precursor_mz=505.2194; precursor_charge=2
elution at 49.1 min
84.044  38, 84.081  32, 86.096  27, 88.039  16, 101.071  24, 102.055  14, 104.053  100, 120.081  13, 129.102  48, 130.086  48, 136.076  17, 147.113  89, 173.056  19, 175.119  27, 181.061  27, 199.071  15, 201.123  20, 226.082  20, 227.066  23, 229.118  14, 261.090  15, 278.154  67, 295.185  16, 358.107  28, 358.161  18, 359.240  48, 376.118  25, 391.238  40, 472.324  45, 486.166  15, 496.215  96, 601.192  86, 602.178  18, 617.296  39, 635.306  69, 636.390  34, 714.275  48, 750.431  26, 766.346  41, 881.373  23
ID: QDMEDLMK
How sure: 0.99
Competing matches: none found
Mods: none
Molecular formula: C40H68N10O16S2
Theoretical neutral mass: 1008.4256 Da
Precursor error: -1.4 ppm
Share of listed intensity explained: 80%
Bonds covered: 6 of 7
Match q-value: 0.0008
Marked peaks:
84.044  38 <immonium E-H2O>, 84.081  32 <immonium K-NH3>, 86.096  27 <immonium L/I>, 88.039  16 <immonium D>, 101.071  24 <a1>, 102.055  14 <immonium E>, 104.053  100 <immonium M>, 120.081  13 <unassigned>, 129.102  48 <y1-H2O>, 130.086  48 <y1-NH3>, 136.076  17 <unassigned>, 147.113  89 <y1>, 173.056  19 <unassigned>, 175.119  27 <unassigned>, 181.061  27 <unassigned>, 199.071  15 <unassigned>, 201.123  20 <int DL-CO>, 226.082  20 <b2-H2O>, 227.066  23 <b2-NH3>, 229.118  14 <int DL>, 261.090  15 <int ME>, 278.154  67 <y2>, 295.185  16 <unassigned>, 358.107  28 <b3-NH3>, 358.161  18 <int EDL>, 359.240  48 <unassigned>, 376.118  25 <int DME>, 391.238  40 <y3>, 472.324  45 <unassigned>, 486.166  15 <b4-H2O>, 496.215  96 <precursor-H2O++>, 601.192  86 <b5-H2O>, 602.178  18 <b5-NH3>, 617.296  39 <y5-H2O>, 635.306  69 <y5>, 636.390  34 <unassigned>, 714.275  48 <b6-H2O>, 750.431  26 <unassigned>, 766.346  41 <y6>, 881.373  23 <y7>

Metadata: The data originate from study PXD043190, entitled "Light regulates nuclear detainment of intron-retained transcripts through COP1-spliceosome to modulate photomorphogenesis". Organism(s): Arabidopsis thaliana. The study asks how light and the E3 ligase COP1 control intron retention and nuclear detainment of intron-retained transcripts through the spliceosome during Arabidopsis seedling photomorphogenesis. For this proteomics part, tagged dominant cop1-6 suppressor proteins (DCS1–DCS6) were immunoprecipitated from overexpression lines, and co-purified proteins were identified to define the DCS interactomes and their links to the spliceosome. Sample conditions: genotype: DCS3 overexpression (HA tag); treatment: immunoprecipitation bait DCS3 (HA tag). Protease: trypsin. Which instrument and fragmentation? Orbitrap Fusion and HCD.